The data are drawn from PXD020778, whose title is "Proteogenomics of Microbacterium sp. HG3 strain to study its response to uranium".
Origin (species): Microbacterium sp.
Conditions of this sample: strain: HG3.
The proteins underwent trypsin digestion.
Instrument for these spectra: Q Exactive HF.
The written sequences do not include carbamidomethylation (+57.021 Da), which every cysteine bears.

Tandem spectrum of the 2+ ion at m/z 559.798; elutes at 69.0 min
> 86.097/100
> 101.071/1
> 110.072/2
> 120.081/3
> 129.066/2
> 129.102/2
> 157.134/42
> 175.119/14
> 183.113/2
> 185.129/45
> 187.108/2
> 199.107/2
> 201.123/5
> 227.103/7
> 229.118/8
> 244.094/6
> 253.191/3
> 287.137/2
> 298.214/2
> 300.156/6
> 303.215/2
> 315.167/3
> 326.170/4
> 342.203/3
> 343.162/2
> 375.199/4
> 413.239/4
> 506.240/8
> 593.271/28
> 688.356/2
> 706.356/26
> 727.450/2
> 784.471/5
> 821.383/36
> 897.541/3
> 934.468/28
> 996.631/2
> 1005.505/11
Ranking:
1) LALDLSMAER - 99%
Monoisotopic mass: 1117.5801 Da | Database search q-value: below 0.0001 | Precursor neutral mass: 1117.581 Da | Order not shown by the fragments: A8-E9
Annotated peaks: y1+ (175.119), y3+ (375.199), y4+ (506.240), y5+ (593.271), y6+ (706.356), y7+ (821.383), y8+ (934.468), y9+ (1005.505), b2+ (185.129), b3+ (298.214), b4+ (413.239), y2-NH3+ (287.137), a2+ (157.134), internal LS-H2O (183.113), internal LS (201.123), internal LD (229.118), internal ALD (300.156), internal LDL (342.203), immonium L/I (86.097)